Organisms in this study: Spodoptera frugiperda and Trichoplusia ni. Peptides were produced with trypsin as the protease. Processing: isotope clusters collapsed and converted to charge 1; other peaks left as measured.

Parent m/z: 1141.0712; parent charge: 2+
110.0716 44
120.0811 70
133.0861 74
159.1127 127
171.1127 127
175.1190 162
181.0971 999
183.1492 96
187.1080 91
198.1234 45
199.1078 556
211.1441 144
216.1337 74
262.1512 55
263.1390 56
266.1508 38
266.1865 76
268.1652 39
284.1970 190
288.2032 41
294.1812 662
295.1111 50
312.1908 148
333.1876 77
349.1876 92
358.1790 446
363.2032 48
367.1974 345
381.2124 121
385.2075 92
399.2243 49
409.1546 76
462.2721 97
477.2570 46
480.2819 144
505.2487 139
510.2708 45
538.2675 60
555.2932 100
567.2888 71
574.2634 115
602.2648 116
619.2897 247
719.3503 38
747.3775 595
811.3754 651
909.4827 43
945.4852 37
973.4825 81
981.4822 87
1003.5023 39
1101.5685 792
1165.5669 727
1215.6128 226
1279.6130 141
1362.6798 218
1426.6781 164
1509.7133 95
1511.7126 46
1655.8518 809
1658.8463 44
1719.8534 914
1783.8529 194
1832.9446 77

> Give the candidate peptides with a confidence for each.
SVPTIPLM[Oxidation]FNPSGIPM[Oxidation]SFASR 99%

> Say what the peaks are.
y1 (175.1190) | y2 (262.1512) | y3 (333.1876) | y5 (567.2888) | y7 (811.3754) | y9 (981.4822) | y11 (1165.5669) | y12 (1279.6130) | y13 (1426.6781) | y16 (1783.8529) | b2 (187.1080) | b4 (385.2075) | y7-CH4SO (747.3775) | y11-CH4SO (1101.5685) | y12-CH4SO (1215.6128) | y13-CH4SO (1362.6798) | y14-CH4SO (1509.7133) | y16-CH4SO (1719.8534) | y17-CH4SO (1832.9446) | b3-H2O (266.1508) | b4-H2O (367.1974) | b5-H2O (480.2819) | a2 (159.1127) | int GIP (268.1652) | int PTI-H2O (294.1812) | int PTI (312.1908) | int PLM[Oxidation] (358.1790) | int M[Oxidation]FN (409.1546) | int PLM[Oxidation]F (505.2487) | int PLM[Oxidation]FN (619.2897) | immonium F (120.0811)